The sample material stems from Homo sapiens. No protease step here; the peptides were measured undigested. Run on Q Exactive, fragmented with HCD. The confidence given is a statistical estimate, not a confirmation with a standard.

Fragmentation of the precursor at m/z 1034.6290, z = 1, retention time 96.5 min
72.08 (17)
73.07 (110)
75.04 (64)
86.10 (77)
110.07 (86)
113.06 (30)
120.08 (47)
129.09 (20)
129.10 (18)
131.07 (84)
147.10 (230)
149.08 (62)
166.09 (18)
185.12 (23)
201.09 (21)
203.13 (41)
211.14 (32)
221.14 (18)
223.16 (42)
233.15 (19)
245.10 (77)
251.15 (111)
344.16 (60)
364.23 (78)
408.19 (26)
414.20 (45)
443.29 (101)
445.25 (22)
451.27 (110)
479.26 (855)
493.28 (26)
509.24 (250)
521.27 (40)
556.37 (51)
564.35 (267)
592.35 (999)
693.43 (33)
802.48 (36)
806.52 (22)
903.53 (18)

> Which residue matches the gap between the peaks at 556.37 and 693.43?
The peaks are 137.06 apart, matching histidine (H) with residue mass 137.06.

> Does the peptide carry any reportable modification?
No reportable modification.

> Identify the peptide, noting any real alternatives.
VEIHIPITL, high

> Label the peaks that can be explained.
72.08 -> immonium V, 86.10 -> immonium L/I, 110.07 -> immonium H, 211.14 -> int. IP, 223.16 -> int. IH-CO, 233.15 -> y2, 251.15 -> int. IH, 364.23 -> int. IHI, 443.29 -> y4, 451.27 -> a4, 479.26 -> b4, 493.28 -> int. EIHI, 556.37 -> y5, 564.35 -> a5, 592.35 -> b5, 693.43 -> y6, 802.48 -> b7, 806.52 -> y7, 903.53 -> b8

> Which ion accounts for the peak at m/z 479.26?
The signal at m/z 479.26 corresponds to b4, namely the first 4 residues (VEIH), charge 1+.

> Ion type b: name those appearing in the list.
b4, b5, b7 and b8.